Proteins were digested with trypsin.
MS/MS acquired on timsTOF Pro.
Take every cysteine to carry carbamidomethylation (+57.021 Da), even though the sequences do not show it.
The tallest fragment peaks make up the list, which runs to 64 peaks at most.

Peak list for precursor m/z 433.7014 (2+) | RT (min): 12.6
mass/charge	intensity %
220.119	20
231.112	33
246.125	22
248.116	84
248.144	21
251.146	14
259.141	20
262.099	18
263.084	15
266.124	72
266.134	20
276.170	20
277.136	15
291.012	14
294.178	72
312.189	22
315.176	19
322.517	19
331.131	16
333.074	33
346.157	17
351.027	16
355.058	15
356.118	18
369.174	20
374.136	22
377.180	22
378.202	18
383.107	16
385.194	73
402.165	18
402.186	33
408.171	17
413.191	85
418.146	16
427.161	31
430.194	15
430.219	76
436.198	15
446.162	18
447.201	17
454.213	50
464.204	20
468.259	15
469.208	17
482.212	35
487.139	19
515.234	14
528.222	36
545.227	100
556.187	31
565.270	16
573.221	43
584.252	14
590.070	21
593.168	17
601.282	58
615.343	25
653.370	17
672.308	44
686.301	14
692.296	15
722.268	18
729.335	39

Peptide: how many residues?
7 residues long.

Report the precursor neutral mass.
By the relation M = (m/z − 1.00728) × 2, M is 865.388 Da.

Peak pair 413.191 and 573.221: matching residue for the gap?
Gap: 160.030 | Match: cysteine (C) with carbamidomethylation | Residue mass: 160.031

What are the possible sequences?
HGAFCFK
Posterior probability: 98%

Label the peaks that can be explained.
294.178 y2, 454.213 y3, 601.282 y4, 672.308 y5, 729.335 y6, 266.124 b3, 413.191 b4, 573.221 b5, 276.170 y2-H2O, 436.198 y3-H2O, 584.252 y4-NH3, 248.116 b3-H2O, 385.194 a4, 545.227 a5

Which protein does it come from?
Versican core protein (A0A8K9UM11, Oncorhynchus mykiss), residues 356 to 362 (not unique: other genes encoding it, 10).

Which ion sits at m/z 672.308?
Ion: y5. m/z: 672.308. Corresponds to the last 5 residues (AFCFK), charge 1+.

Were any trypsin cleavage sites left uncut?
No missed sites.

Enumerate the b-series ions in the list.
b3, b4 and b5.